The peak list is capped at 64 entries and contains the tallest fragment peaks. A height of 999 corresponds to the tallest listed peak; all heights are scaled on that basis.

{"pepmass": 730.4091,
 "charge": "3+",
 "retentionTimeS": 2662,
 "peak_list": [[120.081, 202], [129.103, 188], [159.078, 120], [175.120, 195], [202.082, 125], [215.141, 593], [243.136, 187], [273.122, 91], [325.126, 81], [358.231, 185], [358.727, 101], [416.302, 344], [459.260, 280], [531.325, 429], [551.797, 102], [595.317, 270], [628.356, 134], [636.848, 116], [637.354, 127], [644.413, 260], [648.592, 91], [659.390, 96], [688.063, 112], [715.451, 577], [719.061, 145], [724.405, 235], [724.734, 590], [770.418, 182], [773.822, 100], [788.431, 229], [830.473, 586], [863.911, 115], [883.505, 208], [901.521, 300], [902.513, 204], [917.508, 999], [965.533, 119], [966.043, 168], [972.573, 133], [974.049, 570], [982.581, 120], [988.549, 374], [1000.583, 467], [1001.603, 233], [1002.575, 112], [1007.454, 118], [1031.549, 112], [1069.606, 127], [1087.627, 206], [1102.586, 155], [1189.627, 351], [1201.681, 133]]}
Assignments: 120.081 [imm. F]; 159.078 [internal AS]; 175.120 [y1]; 202.082 [internal SN]; 215.141 [a2]; 243.136 [b2]; 273.122 [internal SNA]; 358.231 [y6++]; 416.302 [y3]; 459.260 [y8++]; 531.325 [y4]; 551.797 [y10++]; 595.317 [y11++]; 636.848 [b11++]; 637.354 [b11++ M+1]; 644.413 [y5]; 659.390 [b5]; 715.451 [y6]; 724.405 [precursor-H2O+++]; 724.734 [precursor-NH3+++]; 770.418 [b6-H2O]; 788.431 [b6]; 830.473 [y7]; 883.505 [b7-H2O]; 901.521 [b7]; 917.508 [y8]; 965.533 [y17-NH3++]; 966.043 [y17-NH3++ M+1]; 974.049 [y17++]; 982.581 [b8-H2O]; 988.549 [y9]; 1000.583 [b8]; 1069.606 [b9-H2O]; 1087.627 [b9]; 1102.586 [y10]; 1189.627 [y11]; 1201.681 [b10]
Peptide candidates:
- EIFLRELVSNASDALDKLR (prob. 0.99)
Modifications: none | Monoisotopic mass: 2188.1852 Da | Error: +9.3 ppm | Share of listed intensity explained: 84% | Protein: Chaperone protein HtpG (htpG, A0A4P6HHB8) | Order not shown by the fragments: E1-I2, F3-R5, K17-L18

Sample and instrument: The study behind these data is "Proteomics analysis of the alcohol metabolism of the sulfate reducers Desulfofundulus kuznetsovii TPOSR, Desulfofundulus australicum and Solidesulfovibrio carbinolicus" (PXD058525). Enzyme used for proteolysis: trypsin. Note that the data were acquired on Orbitrap Exploris 480 with HCD fragmentation.